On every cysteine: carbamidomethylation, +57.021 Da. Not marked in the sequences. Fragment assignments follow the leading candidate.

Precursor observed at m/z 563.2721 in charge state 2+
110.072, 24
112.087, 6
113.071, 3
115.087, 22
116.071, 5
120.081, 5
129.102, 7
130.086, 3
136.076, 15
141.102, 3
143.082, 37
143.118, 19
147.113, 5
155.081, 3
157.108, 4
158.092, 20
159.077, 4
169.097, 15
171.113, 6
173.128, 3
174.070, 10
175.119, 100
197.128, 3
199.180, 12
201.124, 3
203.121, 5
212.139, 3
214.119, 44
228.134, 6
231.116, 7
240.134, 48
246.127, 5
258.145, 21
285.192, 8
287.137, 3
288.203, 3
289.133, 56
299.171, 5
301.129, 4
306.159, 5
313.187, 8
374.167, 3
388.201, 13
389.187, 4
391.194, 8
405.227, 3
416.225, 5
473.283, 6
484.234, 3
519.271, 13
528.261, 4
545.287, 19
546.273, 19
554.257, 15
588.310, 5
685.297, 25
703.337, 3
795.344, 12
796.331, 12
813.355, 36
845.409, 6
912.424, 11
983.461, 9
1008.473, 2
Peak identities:
* 175.12 = y1 +R
* 391.19 = y3 +SE
* 554.26 = y4 +Y
* 685.30 = y5 +M
* 813.36 = y6 +Q
* 912.42 = y7 +V
* 983.46 = y8 +A
* 143.08 = b2 +AA
* 214.12 = b3 +A
* 313.19 = b4 +V
* 157.11 = y1-H2O
* 158.09 = y1-NH3
* 287.14 = y2-NH3
* 374.17 = y3-NH3
* 795.34 = y6-H2O
* 796.33 = y6-NH3
* 115.09 = a2
* 285.19 = a4
* 143.12 = int AV-CO
* 171.11 = int AV
* 228.13 = int VQ
* 299.17 = int AVQ
* 112.09 = imm. R-NH3
* 136.08 = imm. Y
Sequence: AAAVQMYSER, probability 99%
Modified residues: none
Error: +1.1 ppm
Cleavages seen: 7 of 9
From protein: Ubiquitin carboxyl-terminal hydrolase (LOC118277891, A0A9R0DZJ9)
Taxon: Spodoptera frugiperda
Precursor neutral mass: 1124.530 Da
Order taken from the database: S8-E9

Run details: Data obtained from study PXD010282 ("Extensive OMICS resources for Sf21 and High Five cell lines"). Species listed for the study: Spodoptera frugiperda and Trichoplusia ni. The sample: strain: Sf21; material: cells; extract: tryptic peptides, high pH reversed-phase prefractionated; method: MaxQuant Andromeda peak list, HCD FTMS. The peptides come from proteins digested with trypsin. Fragment peaks have been charge-reduced to 1+ wherever their charge could be determined.